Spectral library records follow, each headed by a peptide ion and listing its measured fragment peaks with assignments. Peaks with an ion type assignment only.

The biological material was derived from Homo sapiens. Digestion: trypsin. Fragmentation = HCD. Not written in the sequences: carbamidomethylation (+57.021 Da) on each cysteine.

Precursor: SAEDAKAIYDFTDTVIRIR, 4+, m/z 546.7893
120.08 27% immonium F | 131.08 100% a2 | 136.08 37% immonium Y | 159.08 41% b2 | 175.12 23% y1 | 200.14 14% int. AK
227.07 4% int. ED-H2O | 245.08 6% int. ED | 279.10 7% int. YD | 288.20 9% y2 | 379.26 27% y6++ | 386.20 6% int. DAKA
487.29 9% y8++ | 540.36 8% y4-NH3 | 560.83 21% y9++ | 618.34 14% y10++ | 655.31 3% b7-H2O | 673.32 10% b7
699.87 14% y11++ | 740.48 7% y6-NH3 | 756.42 9% y12++ | 757.51 10% y6 | 786.41 4% b8 | 791.94 14% y13++
792.43 17% y13++ isotope | 855.51 7% y7-NH3 | 956.56 3% y8-NH3
Reliability: firm

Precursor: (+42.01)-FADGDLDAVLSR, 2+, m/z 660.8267
120.08 42% immonium F | 162.09 100% a1 | 175.12 43% y1 | 201.12 8% int. LS | 233.13 50% a2 | 243.11 20% b2-H2O
244.09 9% int. ADG | 261.12 15% b2 | 286.14 14% int. GDL | 358.21 11% y3-NH3 | 375.24 9% y3 | 376.15 10% b3
545.34 59% y5 | 548.20 11% b5 | 773.45 34% y7 | 888.48 12% y8 | 945.50 38% y9 | 1042.52 9% y10-H2O
1060.53 80% y10 | 1131.57 19% y11
Reliability: firm